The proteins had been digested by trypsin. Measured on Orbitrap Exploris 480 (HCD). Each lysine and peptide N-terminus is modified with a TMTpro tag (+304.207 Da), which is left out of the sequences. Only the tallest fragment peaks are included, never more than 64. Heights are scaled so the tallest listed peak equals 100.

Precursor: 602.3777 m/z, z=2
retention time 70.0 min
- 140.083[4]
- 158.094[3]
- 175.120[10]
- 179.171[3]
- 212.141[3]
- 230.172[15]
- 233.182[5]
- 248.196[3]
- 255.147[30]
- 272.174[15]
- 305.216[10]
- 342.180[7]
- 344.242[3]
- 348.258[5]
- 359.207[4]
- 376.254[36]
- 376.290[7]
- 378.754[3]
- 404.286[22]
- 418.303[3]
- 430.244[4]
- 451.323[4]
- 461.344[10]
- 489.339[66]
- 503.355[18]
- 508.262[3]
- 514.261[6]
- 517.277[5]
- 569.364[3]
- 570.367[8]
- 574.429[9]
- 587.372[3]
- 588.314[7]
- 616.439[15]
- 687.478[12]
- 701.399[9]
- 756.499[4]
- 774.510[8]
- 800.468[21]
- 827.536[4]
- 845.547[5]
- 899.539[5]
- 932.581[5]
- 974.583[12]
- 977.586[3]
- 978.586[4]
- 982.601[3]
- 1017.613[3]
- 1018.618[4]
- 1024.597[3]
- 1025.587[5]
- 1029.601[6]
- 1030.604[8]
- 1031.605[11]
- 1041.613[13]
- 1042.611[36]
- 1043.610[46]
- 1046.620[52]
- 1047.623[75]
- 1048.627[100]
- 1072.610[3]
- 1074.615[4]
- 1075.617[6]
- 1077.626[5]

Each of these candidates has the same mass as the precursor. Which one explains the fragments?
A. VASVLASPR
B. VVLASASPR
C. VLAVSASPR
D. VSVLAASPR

Chosen: B (VVLASASPR).

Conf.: near certain
Assigned peaks: {"y1-NH3": 158.094, "y1": 175.120, "y2-NH3": 255.147, "y2": 272.174, "whole tag": 305.216, "y3-NH3": 342.180, "y3": 359.207, "a1": 376.290, "b1": 404.286, "y4": 430.244, "b2": 503.355, "y5": 517.277, "y6": 588.314, "b3": 616.439, "b4": 687.478, "y7": 701.399, "b5-H2O": 756.499, "b5": 774.510, "y8": 800.468, "b6-H2O": 827.536, "b6": 845.547, "b7": 932.581}